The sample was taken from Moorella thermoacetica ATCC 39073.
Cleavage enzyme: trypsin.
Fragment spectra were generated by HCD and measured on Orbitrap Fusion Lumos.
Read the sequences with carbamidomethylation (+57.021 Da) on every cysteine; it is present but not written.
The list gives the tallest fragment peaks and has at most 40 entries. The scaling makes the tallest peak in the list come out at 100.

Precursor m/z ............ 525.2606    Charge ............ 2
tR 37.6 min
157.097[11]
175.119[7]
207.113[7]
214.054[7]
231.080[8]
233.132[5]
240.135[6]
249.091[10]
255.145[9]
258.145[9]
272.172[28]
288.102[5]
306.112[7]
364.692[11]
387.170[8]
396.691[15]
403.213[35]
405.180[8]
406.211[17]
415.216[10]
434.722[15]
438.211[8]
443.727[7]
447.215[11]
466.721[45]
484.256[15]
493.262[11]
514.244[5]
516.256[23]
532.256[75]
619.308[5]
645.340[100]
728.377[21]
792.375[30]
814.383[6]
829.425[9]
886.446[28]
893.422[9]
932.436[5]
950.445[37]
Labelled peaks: 157.097: b2, 175.119: y1, 231.080: int. TM[Oxidation]-H2O, 240.135: b3-H2O, 249.091: int. TM[Oxidation], 255.145: y2-NH3, 258.145: b3, 272.172: y2, 288.102: int. GTM[Oxidation]-H2O, 306.112: int. GTM[Oxidation], 364.692: y6-CH4SO++, 387.170: b4-H2O, 396.691: y6++, 403.213: y3, 405.180: b4, 415.216: y7-CH4SO++, 438.211: y7-H2O++, 447.215: y7++, 466.721: y8-H2O++, 493.262: precursor-CH4SO++, 514.244: y4-H2O, 516.256: precursor-H2O++, 532.256: y4, 645.340: y5, 728.377: y6-CH4SO, 792.375: y6, 829.425: y7-CH4SO, 886.446: y8-CH4SO, 893.422: y7, 932.436: y8-H2O, 950.445: y8
Proposed sequence: VGTM[Oxidation]IEMPR [99%]
Molecular formula: C43H76N12O14S2
Calculated monoisotopic mass: 1048.5045 Da
Mass error: +2.0 ppm
Explained intensity: 88%
Bond coverage: 8 of 8
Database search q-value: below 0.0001
Observed mass: 1048.507 Da